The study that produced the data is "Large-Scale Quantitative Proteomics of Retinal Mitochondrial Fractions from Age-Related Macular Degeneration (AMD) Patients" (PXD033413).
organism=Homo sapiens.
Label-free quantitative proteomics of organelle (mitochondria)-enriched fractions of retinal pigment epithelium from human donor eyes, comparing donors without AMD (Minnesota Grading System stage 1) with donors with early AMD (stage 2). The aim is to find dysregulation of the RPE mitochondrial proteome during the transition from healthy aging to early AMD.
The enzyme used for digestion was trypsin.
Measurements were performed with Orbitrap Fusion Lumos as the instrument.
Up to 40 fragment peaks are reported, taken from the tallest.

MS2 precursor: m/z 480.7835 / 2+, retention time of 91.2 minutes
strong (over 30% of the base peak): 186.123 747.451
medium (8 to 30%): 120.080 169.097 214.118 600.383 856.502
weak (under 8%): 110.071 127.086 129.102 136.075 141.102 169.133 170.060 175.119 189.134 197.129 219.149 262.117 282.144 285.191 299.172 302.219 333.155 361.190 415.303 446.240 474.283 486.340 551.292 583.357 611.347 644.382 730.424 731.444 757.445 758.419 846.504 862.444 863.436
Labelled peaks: 120.080 [Imm-F], 129.102 [y1-H2O], 186.123 [a2], 214.118 [b2], 361.190 [b3], 583.357 [y5-NH3], 600.383 [y5], 730.424 [y6-NH3], 747.451 [y6]
Suggested sequence: NVFPRSLK (good, 90%)
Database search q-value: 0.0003
Source protein: HEAT repeat-containing protein 5B (HEATR5B, Q9P2D3)
Location: 583-590
Protein's organism: Homo sapiens
Residues the ladder does not order: N1-V2, P4-K8